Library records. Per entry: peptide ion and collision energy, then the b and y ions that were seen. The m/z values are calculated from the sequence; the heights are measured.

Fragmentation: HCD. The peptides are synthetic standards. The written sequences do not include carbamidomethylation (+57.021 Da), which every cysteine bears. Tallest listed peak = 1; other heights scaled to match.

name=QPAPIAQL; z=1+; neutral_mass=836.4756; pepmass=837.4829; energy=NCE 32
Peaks
132.102 0.08 y1,
226.119 0.04 b2,
260.160 0.02 y2,
297.156 1.00 b3,
331.198 0.24 y3,
394.208 0.19 b4,
444.282 0.06 y4,
507.293 0.23 b5,
541.334 0.97 y5,
578.330 0.06 b6,
612.372 0.04 y6,
706.388 0.18 b7
END

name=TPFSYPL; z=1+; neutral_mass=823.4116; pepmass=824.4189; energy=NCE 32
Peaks
199.108 0.32 b2,
229.155 1.00 y2,
346.176 0.27 b3,
392.218 0.22 y3,
433.208 0.64 b4,
596.271 0.20 b5
END

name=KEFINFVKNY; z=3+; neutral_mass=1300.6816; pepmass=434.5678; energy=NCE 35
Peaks
182.081 0.63 y1,
258.145 0.38 b2,
296.124 0.38 y2,
335.682 0.03 y5^2+,
390.208 0.03 b6^2+,
405.213 0.97 b3,
424.219 1.00 y3,
518.297 0.47 b4,
523.287 0.35 y4,
587.301 0.05 y9^2+,
632.340 0.18 b5,
670.356 0.10 y5,
779.409 0.08 b6,
878.477 0.05 b7
END

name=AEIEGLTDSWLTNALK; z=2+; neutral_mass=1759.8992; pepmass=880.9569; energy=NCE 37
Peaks
147.113 0.15 y1,
201.087 1.00 b2,
260.197 0.12 y2,
314.171 0.17 b3,
331.234 0.12 y3,
443.214 0.03 b4,
445.277 0.22 y4,
500.235 0.07 b5,
524.277 0.01 y9^2+,
546.325 0.39 y5,
613.319 0.02 b6,
659.409 0.21 y6,
845.488 0.09 y7,
932.520 0.18 y8,
1047.547 0.12 y9,
1148.595 0.21 y10,
1261.679 0.03 y11,
1318.700 0.12 y12,
1447.743 0.05 y13
END

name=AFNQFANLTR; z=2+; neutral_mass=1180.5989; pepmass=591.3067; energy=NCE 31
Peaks
175.119 0.11 y1,
219.113 0.27 b2,
276.167 0.17 y2,
333.156 0.13 b3,
389.251 0.12 y3,
425.233 0.01 y7^2+,
461.214 0.09 b4,
482.254 0.02 y8^2+,
503.294 0.32 y4,
555.788 0.01 y9^2+,
574.331 0.88 y5,
608.283 0.04 b5,
721.399 1.00 y6,
849.458 0.40 y7,
906.447 0.02 b8,
963.501 0.53 y8
END

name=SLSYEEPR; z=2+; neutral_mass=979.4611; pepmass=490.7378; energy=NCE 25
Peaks
201.123 0.35 b2,
272.172 0.10 y2,
288.155 0.08 b3,
347.164 0.02 y5^2+,
390.680 0.06 y6^2+,
401.214 0.06 y3,
447.222 0.02 y7^2+,
530.257 0.20 y4,
693.320 0.19 y5,
780.352 1.00 y6
END

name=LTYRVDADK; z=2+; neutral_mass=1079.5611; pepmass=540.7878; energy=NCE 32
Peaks
147.113 0.78 y1,
215.139 0.16 b2,
262.140 0.33 y2,
333.177 0.53 y3,
433.722 0.08 y7^2+,
448.204 0.06 y4,
467.735 0.01 b8^2+,
484.246 0.26 y8^2+,
534.303 0.12 b4,
547.272 0.05 y5,
633.372 0.04 b5,
703.373 0.05 y6,
748.399 0.91 b6,
819.436 0.22 b7,
866.437 0.32 y7,
934.463 1.00 b8,
967.484 0.31 y8
END

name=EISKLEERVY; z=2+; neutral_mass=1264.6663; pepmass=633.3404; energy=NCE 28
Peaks
182.081 0.08 y1,
243.134 0.13 b2,
330.166 0.10 b3,
437.251 0.09 y3,
458.261 0.07 b4,
468.761 0.20 y7^2+,
493.269 0.09 b8^2+,
512.277 0.75 y8^2+,
566.293 0.29 y4,
568.819 0.18 y9^2+,
571.345 0.09 b5,
695.336 0.58 y5,
700.388 0.07 b6,
808.420 1.00 y6,
936.515 0.20 y7,
1023.547 0.73 y8
END

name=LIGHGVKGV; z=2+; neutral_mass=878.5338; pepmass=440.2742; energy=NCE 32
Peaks
118.086 0.13 y1,
175.108 0.28 y2,
227.175 0.22 b2,
284.197 0.06 b3,
298.679 0.47 y6^2+,
303.203 0.45 y3,
327.190 0.83 y7^2+,
353.224 0.02 b7^2+,
381.735 0.03 b8^2+,
383.732 0.42 y8^2+,
402.271 0.09 y4,
421.256 0.06 b4,
459.293 0.51 y5,
478.277 0.11 b5,
577.346 0.18 b6,
596.352 0.21 y6,
653.373 1.00 y7,
705.441 0.05 b7,
762.462 0.05 b8,
766.457 0.18 y8
END

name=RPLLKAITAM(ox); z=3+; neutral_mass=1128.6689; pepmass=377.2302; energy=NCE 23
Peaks
166.053 1.00 y1,
237.090 0.18 y2,
254.161 0.06 b2,
304.716 0.02 b5^2+,
338.138 0.09 y3,
340.234 0.09 b6^2+,
367.245 0.15 b3,
396.776 0.16 b7^2+,
447.300 0.16 b8^2+,
451.222 0.01 y4,
480.329 0.37 b4,
482.819 0.72 b9^2+,
608.424 0.11 b5,
650.354 0.05 y6,
679.461 0.10 b6,
792.545 0.03 b7
END

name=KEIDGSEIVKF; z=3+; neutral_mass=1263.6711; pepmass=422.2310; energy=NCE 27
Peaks
166.086 0.64 y1,
197.128 0.10 y3^2+,
253.670 0.17 y4^2+,
258.145 0.05 b2,
294.181 1.00 y2,
371.229 0.17 b3,
393.250 0.82 y3,
486.256 0.22 b4,
506.334 0.63 y4,
543.277 0.49 b5,
550.303 0.03 b10^2+,
630.309 0.41 b6,
635.376 0.26 y5,
759.352 0.56 b7,
872.436 0.08 b8,
971.504 0.04 b9
END

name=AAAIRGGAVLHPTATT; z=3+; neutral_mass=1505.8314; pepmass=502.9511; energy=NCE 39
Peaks
120.066 1.00 y1,
143.081 0.28 b2,
214.119 0.06 b3,
221.113 0.14 y2,
327.203 0.02 b4,
384.230 0.03 b9^2+,
440.772 0.01 b10^2+,
483.304 0.06 b5,
490.251 0.10 y5,
509.301 0.30 b11^2+,
557.828 0.04 b12^2+,
608.352 0.10 b13^2+,
643.870 0.02 b14^2+,
668.384 0.21 b8,
682.886 0.02 y14^2+,
767.452 0.39 b9,
880.536 0.98 b10,
1017.595 0.44 b11
END